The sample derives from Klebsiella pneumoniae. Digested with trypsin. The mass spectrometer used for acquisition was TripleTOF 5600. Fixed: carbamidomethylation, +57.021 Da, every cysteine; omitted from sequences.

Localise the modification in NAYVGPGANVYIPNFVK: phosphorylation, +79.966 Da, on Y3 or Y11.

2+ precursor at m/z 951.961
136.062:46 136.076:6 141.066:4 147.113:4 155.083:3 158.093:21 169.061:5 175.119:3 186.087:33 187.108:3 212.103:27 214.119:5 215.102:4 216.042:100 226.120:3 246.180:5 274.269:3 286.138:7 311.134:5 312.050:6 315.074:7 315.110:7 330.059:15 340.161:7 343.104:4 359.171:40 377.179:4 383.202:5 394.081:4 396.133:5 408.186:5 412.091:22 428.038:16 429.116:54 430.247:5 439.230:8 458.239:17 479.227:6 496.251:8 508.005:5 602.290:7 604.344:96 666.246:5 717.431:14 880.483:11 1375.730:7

It is Y3, and not Y11, that fits b3 at 429.116, y7 at 880.483 and y13 at 1375.730. Y3 is the site: NAY(ph)VGPGANVYIPNFVK.

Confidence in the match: 99%
Assigned peaks: 147.11 y1 +K; 246.18 y2 +V; 604.34 y5 +PNF; 717.43 y6 +I; 880.48 y7 +Y; 1375.73 y13; 186.09 b2 +NA; 429.12 b3 +Y(ph); 169.06 b2-NH3; 412.09 b3-NH3; 158.09 a2; 155.08 internal GP; 212.10 internal PN; 214.12 internal NV; 226.12 internal PGA; 315.07 internal AY(ph); 315.11 internal Y(ph)V-CO; 340.16 internal PGAN; 343.10 internal Y(ph)V; 359.17 internal PNF; 377.18 internal NVY; 439.23 internal PGANV; 458.24 internal PNFV; 602.29 internal PGANVY; 136.08 immonium Y; 216.04 immonium Y(ph)